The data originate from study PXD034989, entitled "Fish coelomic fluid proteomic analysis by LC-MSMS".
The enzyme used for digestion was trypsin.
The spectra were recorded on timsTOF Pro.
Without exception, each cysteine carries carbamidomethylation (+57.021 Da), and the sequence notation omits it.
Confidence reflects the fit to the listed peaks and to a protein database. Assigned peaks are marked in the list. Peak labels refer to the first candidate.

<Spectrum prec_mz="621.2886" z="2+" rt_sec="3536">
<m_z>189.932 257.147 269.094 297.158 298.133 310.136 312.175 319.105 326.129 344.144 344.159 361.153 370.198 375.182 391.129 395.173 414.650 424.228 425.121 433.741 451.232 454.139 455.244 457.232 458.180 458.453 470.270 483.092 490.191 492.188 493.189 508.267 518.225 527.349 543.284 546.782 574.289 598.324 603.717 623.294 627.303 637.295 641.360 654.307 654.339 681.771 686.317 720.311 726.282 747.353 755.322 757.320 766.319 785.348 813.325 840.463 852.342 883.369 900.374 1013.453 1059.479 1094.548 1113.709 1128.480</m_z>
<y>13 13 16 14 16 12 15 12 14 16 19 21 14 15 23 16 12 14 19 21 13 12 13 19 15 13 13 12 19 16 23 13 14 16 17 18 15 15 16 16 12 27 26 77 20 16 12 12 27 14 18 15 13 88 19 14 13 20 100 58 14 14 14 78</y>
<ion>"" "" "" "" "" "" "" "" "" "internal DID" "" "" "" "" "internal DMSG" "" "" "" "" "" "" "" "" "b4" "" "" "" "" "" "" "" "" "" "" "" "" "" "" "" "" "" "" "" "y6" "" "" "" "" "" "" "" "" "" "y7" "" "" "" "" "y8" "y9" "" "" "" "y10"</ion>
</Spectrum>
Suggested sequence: IDIDMSGFSEK
Certainty: almost certain
Alternatives: none found
Formula: C53H84N12O20S
Monoisotopic mass: 1240.5646 Da
Mass error: -1.5 ppm
Bonds covered: 5 of 10
Observed mass: 1240.563 Da
Order taken from the database: S6-K11